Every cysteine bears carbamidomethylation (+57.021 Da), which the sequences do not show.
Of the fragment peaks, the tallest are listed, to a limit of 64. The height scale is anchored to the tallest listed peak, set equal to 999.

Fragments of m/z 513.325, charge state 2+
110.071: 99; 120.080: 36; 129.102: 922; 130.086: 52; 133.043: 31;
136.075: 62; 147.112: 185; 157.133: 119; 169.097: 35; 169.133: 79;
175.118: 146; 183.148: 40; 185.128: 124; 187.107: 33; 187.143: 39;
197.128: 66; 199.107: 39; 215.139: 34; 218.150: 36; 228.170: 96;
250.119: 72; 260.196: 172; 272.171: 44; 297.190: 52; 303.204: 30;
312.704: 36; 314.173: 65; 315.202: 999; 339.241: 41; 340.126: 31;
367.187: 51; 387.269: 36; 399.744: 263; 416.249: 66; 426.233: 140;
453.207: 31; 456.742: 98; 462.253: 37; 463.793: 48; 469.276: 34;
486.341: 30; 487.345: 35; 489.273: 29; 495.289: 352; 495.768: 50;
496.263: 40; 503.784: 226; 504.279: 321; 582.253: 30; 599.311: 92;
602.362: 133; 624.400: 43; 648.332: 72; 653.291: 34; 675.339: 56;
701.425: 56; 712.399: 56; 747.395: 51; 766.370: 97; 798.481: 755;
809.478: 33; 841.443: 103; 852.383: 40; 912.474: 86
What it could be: {"VKPVLNSIR": 0.99}
Modifications: none | Elemental formula: C46H84N14O12 | Monoisotopic mass: 1024.6393 Da | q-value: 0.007 | Neutral mass: 1024.635 Da
Peak assignments:
175.118 → y1
489.273 → y4
602.362 → y5
701.425 → y6
798.481 → y7
399.744 → y7++
463.793 → y8++
228.170 → b2
Probable second peptide in the scan: LAELHSDLK [z=2] - y1 147.112, b2 185.128, y2 260.196, b3 314.173, y4 462.253, y5 599.311, y6 712.399, b7 766.370, y7 841.443, y8 912.474

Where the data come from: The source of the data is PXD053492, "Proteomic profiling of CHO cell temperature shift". The sample was sourced from Cricetulus griseus. Sample details: strain: CHO-K1 (monoclonal antibody producing); material: cells; medium: SFM-II; treatment: temperature shift to 31 °C. Protease for the digest: trypsin. Fragmentation: HCD; instrument: Orbitrap Eclipse.